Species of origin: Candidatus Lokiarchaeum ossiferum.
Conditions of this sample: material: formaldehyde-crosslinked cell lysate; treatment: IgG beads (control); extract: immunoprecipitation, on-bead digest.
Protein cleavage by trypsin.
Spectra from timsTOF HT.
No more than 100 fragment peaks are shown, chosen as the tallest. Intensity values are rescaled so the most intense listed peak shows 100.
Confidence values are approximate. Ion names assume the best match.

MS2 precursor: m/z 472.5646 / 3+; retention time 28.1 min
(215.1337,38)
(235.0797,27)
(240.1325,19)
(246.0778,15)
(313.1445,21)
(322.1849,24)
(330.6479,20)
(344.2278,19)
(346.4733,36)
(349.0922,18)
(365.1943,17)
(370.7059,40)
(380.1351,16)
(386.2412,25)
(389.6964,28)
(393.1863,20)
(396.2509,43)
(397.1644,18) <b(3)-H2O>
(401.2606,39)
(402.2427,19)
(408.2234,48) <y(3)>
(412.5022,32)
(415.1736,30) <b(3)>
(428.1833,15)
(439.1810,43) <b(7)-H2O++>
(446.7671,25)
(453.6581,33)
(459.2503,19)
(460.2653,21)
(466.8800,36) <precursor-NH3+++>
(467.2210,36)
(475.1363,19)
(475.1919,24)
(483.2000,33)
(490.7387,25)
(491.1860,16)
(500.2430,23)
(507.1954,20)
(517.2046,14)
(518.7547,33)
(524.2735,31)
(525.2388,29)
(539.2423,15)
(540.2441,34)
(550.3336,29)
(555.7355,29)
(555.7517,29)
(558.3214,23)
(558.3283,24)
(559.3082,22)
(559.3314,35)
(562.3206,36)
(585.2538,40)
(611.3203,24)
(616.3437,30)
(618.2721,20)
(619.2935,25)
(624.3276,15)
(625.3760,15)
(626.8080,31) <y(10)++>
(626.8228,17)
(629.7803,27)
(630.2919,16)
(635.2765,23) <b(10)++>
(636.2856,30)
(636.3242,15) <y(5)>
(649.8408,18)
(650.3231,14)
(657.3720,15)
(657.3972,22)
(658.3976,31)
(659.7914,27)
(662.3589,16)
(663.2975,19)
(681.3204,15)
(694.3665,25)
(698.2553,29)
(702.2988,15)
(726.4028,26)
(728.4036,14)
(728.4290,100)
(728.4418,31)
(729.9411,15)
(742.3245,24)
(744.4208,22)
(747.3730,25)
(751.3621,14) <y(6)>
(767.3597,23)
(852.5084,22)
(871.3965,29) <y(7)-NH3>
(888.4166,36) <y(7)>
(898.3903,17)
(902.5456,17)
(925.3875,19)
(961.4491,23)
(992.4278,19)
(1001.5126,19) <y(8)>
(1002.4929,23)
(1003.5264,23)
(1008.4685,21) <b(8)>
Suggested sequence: YNHLHDDLNFK (very likely, 90%)
Modifications: none; Molecular formula: C64H90N18O19; Theoretical neutral mass: 1414.6630 Da; Precursor mass error: +6.4 ppm; Cleavages seen: 7 of 10; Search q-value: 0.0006; Organism: Candidatus Lokiarchaeum; Neutral mass: 1414.672 Da